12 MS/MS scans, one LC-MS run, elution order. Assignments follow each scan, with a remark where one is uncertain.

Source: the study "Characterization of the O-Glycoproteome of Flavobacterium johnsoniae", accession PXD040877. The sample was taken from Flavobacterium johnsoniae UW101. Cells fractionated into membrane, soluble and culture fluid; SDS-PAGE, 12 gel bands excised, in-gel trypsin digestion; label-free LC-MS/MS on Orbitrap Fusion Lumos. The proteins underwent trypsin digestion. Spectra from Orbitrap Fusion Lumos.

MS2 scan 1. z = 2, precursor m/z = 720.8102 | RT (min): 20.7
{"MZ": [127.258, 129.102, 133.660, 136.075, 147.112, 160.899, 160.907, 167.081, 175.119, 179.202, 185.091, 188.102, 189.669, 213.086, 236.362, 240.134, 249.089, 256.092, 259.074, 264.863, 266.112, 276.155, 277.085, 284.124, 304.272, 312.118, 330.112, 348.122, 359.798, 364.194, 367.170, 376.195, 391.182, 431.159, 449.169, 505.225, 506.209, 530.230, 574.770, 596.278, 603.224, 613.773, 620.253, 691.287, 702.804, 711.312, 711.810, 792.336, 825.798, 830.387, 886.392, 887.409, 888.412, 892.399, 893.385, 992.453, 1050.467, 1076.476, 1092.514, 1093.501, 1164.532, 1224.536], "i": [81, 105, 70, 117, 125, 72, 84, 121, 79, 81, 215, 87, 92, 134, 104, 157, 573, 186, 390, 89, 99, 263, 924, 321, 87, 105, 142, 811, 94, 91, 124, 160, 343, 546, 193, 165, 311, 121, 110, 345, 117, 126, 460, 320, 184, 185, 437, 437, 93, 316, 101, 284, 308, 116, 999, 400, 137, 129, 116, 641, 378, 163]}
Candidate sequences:
  M[+15.9949]EATVTTANN[+0.9840]DEK | 65%
  M[+15.9949]EATVTTAN[+0.9840]NDEK | 35%
The site of the modification is ambiguous.
Protein's organism: Flavobacterium johnsoniae
Identified fragments (best match):
| m/z | ion |
|---|---|
| 147.112 | y1 |
| 276.155 | y2 |
| 391.182 | y3 |
| 506.209 | y4 |
| 620.253 | y5 |
| 691.287 | y6 |
| 792.336 | y7 |
| 893.385 | y8 |
| 992.453 | y9 |
| 1093.501 | y10 |
| 1164.532 | y11 |
| 277.085 | b2 |
| 348.122 | b3 |
| 449.169 | b4 |
| 129.102 | y1-H2O |
| 603.224 | y5-NH3 |
| 1076.476 | y10-NH3 |
| 213.086 | b2-CH4SO |
| 259.074 | b2-H2O |
| 284.124 | b3-CH4SO |
| 330.112 | b3-H2O |
| 431.159 | b4-H2O |
| 530.230 | b5-H2O |
| 249.089 | a2 |
| 711.810 | prec-H2O++ |

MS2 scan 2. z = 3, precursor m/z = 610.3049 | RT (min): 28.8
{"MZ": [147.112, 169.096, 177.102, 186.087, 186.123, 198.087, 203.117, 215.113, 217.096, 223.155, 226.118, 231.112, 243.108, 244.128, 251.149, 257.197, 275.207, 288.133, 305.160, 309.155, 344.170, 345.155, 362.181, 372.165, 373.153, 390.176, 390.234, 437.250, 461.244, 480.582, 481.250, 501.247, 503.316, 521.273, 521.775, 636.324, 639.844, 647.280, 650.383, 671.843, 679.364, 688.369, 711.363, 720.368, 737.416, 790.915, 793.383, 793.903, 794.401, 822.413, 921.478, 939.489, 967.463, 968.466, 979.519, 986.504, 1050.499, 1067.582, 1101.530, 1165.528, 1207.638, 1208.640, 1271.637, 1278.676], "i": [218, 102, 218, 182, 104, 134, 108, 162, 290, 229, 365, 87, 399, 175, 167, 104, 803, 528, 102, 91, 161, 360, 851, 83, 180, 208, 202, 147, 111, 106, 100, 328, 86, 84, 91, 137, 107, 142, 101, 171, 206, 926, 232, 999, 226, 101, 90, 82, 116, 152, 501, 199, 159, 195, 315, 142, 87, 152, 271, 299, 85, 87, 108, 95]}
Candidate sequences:
  GGAGFPAGM[+15.9949]KW[+15.9949]SFIDKK | 90%
Modifications: oxidation on M9 and oxidation on W11 | Chemical formula: C84H125N21O23S | Mass error: -2.7 ppm | Backbone bonds with an ion: 13 of 16 | Protein's organism: Flavobacterium johnsoniae
Identified fragments:
| m/z | ion |
|---|---|
| 147.112 | y1 |
| 275.207 | y2 |
| 390.234 | y3 |
| 503.316 | y4 |
| 650.383 | y5 |
| 737.416 | y6 |
| 939.489 | y7 |
| 1067.582 | y8 |
| 1271.637 | y10 |
| 636.324 | y10++ |
| 671.843 | y11++ |
| 720.368 | y12++ |
| 793.903 | y13++ |
| 822.413 | y14++ |
| 186.087 | b3 |
| 243.108 | b4 |
| 390.176 | b5 |
| 257.197 | y2-H2O |
| 921.478 | y7-H2O |
| 461.244 | y7-H2O++ |
| 1207.638 | y10-CH4SO |
| 1278.676 | y11-CH4SO |
| 639.844 | y11-CH4SO++ |
| 688.369 | y12-CH4SO++ |
| 711.363 | y12-H2O++ |
| 372.165 | b5-H2O |
| 215.113 | a4 |
| 362.181 | a5 |
| 226.118 | int(PAG) |
| 373.153 | int(PAGM[+15.9949]) |
| 501.247 | int(PAGM[+15.9949]K) |
| 794.401 | y13++ isotope |
| 1208.640 | y10-CH4SO isotope |

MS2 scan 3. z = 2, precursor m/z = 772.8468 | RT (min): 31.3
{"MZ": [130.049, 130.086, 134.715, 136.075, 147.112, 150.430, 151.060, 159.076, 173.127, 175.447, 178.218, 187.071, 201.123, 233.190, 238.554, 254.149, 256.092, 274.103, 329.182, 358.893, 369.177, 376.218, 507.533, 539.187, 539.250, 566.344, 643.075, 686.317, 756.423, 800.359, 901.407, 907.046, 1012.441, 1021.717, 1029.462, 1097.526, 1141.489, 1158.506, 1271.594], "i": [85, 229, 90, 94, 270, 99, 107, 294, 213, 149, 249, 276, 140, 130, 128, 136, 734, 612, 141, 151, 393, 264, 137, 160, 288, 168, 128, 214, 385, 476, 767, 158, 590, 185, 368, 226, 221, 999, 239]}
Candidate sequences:
  DASLEQTNFM[+31.9898]TQK | 90%
Modifications: dioxidation on M10 | Chemical formula: C63H101N17O26S | Mass error: -2.2 ppm | Backbone bonds with an ion: 10 of 12 | Protein's organism: Flavobacterium johnsoniae
Identified fragments:
| m/z | ion |
|---|---|
| 147.112 | y1 |
| 376.218 | y3 |
| 539.250 | y4 |
| 686.317 | y5 |
| 800.359 | y6 |
| 901.407 | y7 |
| 1029.462 | y8 |
| 1158.506 | y9 |
| 1271.594 | y10 |
| 187.071 | b2 |
| 274.103 | b3 |
| 130.086 | y1-NH3 |
| 1012.441 | y8-NH3 |
| 1141.489 | y9-NH3 |
| 256.092 | b3-H2O |
| 369.177 | b4-H2O |
| 159.076 | a2 |
| 173.127 | int(SL-CO) |
| 201.123 | int(SL) |

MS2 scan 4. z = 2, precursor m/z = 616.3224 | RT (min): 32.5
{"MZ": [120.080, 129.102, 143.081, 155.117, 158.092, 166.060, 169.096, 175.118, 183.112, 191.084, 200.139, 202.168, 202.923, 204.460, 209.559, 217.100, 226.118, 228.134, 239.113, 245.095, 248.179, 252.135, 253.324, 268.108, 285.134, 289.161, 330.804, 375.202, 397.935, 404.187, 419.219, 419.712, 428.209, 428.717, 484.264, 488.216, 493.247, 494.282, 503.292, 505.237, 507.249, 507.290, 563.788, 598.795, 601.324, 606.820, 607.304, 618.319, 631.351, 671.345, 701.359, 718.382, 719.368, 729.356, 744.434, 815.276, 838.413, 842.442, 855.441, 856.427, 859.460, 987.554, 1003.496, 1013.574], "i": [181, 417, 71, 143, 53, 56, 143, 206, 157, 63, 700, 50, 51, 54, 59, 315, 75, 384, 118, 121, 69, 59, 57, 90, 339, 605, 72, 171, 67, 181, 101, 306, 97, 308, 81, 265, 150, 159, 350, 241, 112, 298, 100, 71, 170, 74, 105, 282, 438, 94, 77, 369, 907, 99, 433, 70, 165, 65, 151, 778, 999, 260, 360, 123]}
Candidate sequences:
  [+26.0157]-SMKDIQGALSR | 75%
Identified fragments:
| m/z | ion |
|---|---|
| 175.118 | y1 |
| 503.292 | y5 |
| 631.351 | y6 |
| 744.434 | y7 |
| 859.460 | y8 |
| 987.554 | y9 |
| 494.282 | y9++ |
| 245.095 | b2 |
| 488.216 | b4 |
| 729.356 | b6 |
| 158.092 | y1-NH3 |
| 842.442 | y8-NH3 |
| 217.100 | a2 |
| 701.359 | a6 |

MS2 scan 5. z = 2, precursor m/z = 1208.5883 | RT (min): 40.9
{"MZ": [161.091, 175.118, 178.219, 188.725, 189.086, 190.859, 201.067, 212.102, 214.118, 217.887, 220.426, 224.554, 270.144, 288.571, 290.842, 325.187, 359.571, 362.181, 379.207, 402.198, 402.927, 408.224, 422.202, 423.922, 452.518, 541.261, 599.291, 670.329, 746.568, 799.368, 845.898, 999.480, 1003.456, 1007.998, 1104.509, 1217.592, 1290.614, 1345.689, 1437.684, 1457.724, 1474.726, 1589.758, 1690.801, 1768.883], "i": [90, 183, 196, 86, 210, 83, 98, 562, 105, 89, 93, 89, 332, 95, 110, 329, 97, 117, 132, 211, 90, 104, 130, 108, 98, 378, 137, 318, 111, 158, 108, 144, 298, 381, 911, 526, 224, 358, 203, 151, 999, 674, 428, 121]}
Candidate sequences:
  STVNPNLTN[+0.9840]EKITGFEAGYGFR | 99%
Modifications: deamidation on N9 | Chemical formula: C107H162N28O36 | Mass error: -3.6 ppm | Backbone bonds with an ion: 14 of 21 | Protein's organism: Flavobacterium johnsoniae
Identified fragments:
| m/z | ion |
|---|---|
| 175.118 | y1 |
| 379.207 | y3 |
| 599.291 | y5 |
| 670.329 | y6 |
| 799.368 | y7 |
| 1003.456 | y9 |
| 1104.509 | y10 |
| 1217.592 | y11 |
| 1345.689 | y12 |
| 1474.726 | y13 |
| 1589.758 | y14 |
| 1690.801 | y15 |
| 845.898 | y15++ |
| 1007.998 | y18++ |
| 189.086 | b2 |
| 402.198 | b4 |
| 362.181 | y3-NH3 |
| 999.480 | y18-NH3++ |
| 270.144 | b3-H2O |
| 161.091 | a2 |
| 212.102 | int(NP) |
| 214.118 | int(VN) |
| 325.187 | int(PNL) |
| 541.261 | int(PNLTN[+0.9840]) |

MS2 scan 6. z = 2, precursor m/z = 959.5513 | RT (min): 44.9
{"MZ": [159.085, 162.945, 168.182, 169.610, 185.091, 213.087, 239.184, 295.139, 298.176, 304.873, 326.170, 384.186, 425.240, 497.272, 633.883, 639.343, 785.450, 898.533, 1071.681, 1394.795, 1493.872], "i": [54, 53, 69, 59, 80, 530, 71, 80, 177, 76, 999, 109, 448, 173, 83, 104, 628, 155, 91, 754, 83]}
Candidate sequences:
  [+26.0157]-DAIVVPSQAIIPIQDGKK | 40%
Identified fragments:
| m/z | ion |
|---|---|
| 785.450 | y7 |
| 898.533 | y8 |
| 1394.795 | y13 |
| 1493.872 | y14 |
| 213.087 | b2 |
| 326.170 | b3 |
| 425.240 | b4 |
| 185.091 | a2 |
| 298.176 | a3 |
| 384.186 | int(PSQA) |
| 497.272 | int(PSQAI) |
| 639.343 | int(PIQDGK) |

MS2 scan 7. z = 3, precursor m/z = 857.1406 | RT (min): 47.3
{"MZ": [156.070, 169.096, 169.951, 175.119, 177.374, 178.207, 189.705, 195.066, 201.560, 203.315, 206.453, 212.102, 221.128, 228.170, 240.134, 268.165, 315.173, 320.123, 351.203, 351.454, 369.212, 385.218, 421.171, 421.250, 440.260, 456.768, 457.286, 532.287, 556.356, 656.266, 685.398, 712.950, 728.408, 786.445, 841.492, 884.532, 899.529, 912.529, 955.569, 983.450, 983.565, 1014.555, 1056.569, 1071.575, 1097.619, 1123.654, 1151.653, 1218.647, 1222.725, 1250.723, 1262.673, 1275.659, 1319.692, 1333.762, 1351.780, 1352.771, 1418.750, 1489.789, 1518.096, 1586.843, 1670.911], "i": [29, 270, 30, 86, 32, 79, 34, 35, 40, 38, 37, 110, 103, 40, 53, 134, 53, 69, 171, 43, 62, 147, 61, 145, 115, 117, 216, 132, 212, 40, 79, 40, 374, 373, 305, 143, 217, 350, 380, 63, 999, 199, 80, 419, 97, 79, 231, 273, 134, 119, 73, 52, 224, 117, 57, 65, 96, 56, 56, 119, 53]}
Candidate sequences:
  RLDFPVLAAPAVTFGDITEVPK[+57.0215]R | 75%
Identified fragments:
| m/z | ion |
|---|---|
| 175.119 | y1 |
| 457.286 | y3 |
| 556.356 | y4 |
| 685.398 | y5 |
| 786.445 | y6 |
| 899.529 | y7 |
| 1014.555 | y8 |
| 1071.575 | y9 |
| 1218.647 | y10 |
| 1319.692 | y11 |
| 1418.750 | y12 |
| 1489.789 | y13 |
| 1586.843 | y14 |
| 385.218 | b3 |
| 532.287 | b4 |
| 315.173 | b5++ |
| 728.408 | b6 |
| 841.492 | b7 |
| 421.250 | b7++ |
| 912.529 | b8 |
| 456.768 | b8++ |
| 983.565 | b9 |
| 1151.653 | b11 |
| 1250.723 | b12 |
| 1351.780 | b13 |
| 440.260 | y3-NH3 |
| 1333.762 | b13-H2O |
| 884.532 | a8 |
| 955.569 | a9 |
| 1123.654 | a11 |
| 1222.725 | a12 |
| 169.096 | int(AP) |
| 240.134 | int(AAP) |
| 268.165 | int(PAV) |
| 320.123 | int(FGD) |
| 369.212 | int(PAVT) |
| 421.171 | int(TFGD) |
| 1352.771 | b13 isotope |

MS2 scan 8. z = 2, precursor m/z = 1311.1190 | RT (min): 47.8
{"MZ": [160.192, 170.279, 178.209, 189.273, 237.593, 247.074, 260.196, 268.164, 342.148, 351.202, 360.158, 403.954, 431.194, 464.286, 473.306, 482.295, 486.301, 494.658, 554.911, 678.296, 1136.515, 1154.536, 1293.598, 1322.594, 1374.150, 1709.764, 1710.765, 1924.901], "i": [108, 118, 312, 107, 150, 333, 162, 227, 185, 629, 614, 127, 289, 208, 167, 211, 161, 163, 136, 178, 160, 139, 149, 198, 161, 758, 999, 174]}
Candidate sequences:
  [+42.0106]-GM[+15.9949]LAPGITLPGSFGQSAAQTNSGNMR | 40%
Identified fragments:
| m/z | ion |
|---|---|
| 678.296 | y6 |
| 1136.515 | y11 |
| 1709.764 | y17 |
| 247.074 | b2 |
| 360.158 | b3 |
| 431.194 | b4 |
| 342.148 | b3-H2O |
| 268.164 | int(PGI) |
| 482.295 | int(PGITL) |
| 1710.765 | y17 isotope |

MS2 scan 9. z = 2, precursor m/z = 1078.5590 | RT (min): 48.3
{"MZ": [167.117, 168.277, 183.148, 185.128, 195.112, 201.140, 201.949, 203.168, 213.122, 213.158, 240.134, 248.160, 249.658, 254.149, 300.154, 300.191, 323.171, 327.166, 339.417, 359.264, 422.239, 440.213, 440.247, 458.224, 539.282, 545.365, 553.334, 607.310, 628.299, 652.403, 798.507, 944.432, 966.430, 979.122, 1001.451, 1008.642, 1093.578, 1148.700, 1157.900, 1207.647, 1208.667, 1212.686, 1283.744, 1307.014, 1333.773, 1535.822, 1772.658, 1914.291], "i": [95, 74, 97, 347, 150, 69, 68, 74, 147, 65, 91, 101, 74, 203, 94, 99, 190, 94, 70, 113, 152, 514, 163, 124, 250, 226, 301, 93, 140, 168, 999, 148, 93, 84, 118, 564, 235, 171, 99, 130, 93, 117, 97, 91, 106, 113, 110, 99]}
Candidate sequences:
  [+42.0106]-AVSGTVSDNAGM[+15.9949]PLPGVSVLVK | 40%
Identified fragments:
| m/z | ion |
|---|---|
| 359.264 | y3 |
| 545.365 | y5 |
| 798.507 | y8 |
| 1008.642 | y10 |
| 1212.686 | y12 |
| 1283.744 | y13 |
| 213.122 | b2 |
| 300.154 | b3 |
| 458.224 | b5 |
| 944.432 | b10 |
| 1001.451 | b11 |
| 1148.700 | y12-CH4SO |
| 1333.773 | y14-CH4SO |
| 195.112 | b2-H2O |
| 440.213 | b5-H2O |
| 539.282 | b6-H2O |
| 185.128 | a2 |
| 213.158 | int(VL) |
| 254.149 | int(PGV) |
| 300.191 | int(SVL) |
| 440.247 | int(PGVSV) |
| 553.334 | int(PGVSVL) |

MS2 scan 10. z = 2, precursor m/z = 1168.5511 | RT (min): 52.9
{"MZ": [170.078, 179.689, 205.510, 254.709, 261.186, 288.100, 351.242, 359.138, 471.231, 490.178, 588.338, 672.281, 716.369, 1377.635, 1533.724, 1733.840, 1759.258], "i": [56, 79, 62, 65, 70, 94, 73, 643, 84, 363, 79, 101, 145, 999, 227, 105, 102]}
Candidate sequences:
  [+42.0106]-MNAMISLGVPYSAQDVENAQR | 40%
Identified fragments:
| m/z | ion |
|---|---|
| 716.369 | y6 |
| 1533.724 | y14 |
| 1733.840 | y16 |
| 288.100 | b2 |
| 359.138 | b3 |
| 490.178 | b4 |
| 471.231 | y4-NH3 |
| 672.281 | b6-H2O |

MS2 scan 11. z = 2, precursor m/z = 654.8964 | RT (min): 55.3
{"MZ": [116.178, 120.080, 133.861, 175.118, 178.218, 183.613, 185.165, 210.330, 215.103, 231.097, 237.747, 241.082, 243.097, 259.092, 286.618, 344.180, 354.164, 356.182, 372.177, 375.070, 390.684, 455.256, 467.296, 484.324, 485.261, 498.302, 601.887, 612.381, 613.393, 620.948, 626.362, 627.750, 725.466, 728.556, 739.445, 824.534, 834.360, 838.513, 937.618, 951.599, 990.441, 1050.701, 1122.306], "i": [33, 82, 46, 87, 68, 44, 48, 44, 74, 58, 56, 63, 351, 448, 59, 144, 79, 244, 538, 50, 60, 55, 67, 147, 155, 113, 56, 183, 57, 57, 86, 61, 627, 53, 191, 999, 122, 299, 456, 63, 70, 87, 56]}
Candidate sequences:
  [+42.0106]-TDLIVIQPLVR | 85%
Modifications: acetylation on the N-terminus | Chemical formula: C60H105N15O17 | Mass error: -2.3 ppm | Backbone bonds with an ion: 7 of 10 | Protein's organism: Flavobacterium johnsoniae
Identified fragments:
| m/z | ion |
|---|---|
| 175.118 | y1 |
| 484.324 | y4 |
| 612.381 | y5 |
| 725.466 | y6 |
| 824.534 | y7 |
| 937.618 | y8 |
| 1050.701 | y9 |
| 259.092 | b2 |
| 372.177 | b3 |
| 485.261 | b4 |
| 467.296 | y4-NH3 |
| 241.082 | b2-H2O |
| 354.164 | b3-H2O |
| 231.097 | a2 |
| 344.180 | a3 |

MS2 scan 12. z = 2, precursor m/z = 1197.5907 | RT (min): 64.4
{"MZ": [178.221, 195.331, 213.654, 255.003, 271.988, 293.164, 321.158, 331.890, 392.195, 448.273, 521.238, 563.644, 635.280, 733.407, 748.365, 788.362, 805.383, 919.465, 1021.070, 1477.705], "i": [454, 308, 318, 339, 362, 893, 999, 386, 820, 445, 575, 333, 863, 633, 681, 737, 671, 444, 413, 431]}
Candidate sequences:
  [+26.0157]-FFAENLGILDNNTADDAVTTVK | 40%
Identified fragments:
| m/z | ion |
|---|---|
| 448.273 | y4 |
| 733.407 | y7 |
| 919.465 | y9 |
| 321.158 | b2 |
| 392.195 | b3 |
| 521.238 | b4 |
| 635.280 | b5 |
| 748.365 | b6 |
| 805.383 | b7 |
| 788.362 | b7-NH3 |
| 293.164 | a2 |